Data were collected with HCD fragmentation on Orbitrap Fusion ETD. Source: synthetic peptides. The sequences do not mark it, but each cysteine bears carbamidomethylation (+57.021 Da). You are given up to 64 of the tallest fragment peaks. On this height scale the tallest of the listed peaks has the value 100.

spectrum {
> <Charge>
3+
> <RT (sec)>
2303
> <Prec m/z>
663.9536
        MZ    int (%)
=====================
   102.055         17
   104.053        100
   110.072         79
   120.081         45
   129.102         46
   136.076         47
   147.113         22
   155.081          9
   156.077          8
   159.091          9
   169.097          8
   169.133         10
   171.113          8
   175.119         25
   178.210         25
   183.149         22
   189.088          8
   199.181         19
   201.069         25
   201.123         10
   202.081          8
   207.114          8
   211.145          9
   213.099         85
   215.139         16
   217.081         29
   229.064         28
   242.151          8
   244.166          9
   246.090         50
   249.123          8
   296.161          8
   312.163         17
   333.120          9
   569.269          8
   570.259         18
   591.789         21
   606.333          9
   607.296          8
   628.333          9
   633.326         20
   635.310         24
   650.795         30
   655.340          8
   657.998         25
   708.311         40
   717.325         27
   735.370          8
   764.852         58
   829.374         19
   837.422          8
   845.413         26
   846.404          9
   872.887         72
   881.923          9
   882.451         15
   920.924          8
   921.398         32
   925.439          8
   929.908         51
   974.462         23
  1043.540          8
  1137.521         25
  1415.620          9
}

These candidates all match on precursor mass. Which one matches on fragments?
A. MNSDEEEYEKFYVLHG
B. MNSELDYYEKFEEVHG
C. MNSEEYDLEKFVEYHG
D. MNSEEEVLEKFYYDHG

Option B.

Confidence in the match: high, 90%
Fragment matches: {"y2 +HG": 213.099, "y3 +V": 312.163, "y5 +EE": 570.259, "y6 +F": 717.325, "y7 +K": 845.413, "y8 +E": 974.462, "y9 +Y": 1137.521, "y9++": 569.269, "y10++ +Y": 650.795, "y11 +D": 1415.620, "y11++": 708.311, "y12++ +L": 764.852, "y13++ +E": 829.374, "y14++ +S": 872.887, "y15++ +N": 929.908, "b2 +MN": 246.090, "b3 +S": 333.120, "y15-NH3++": 921.398, "b2-NH3": 229.064, "internal SE-CO": 189.088, "internal NS": 202.081, "internal SE": 217.081, "imm. E": 102.055, "imm. M": 104.053, "imm. H": 110.072, "imm. F": 120.081, "imm. Y": 136.076, "y7 13C": 846.404}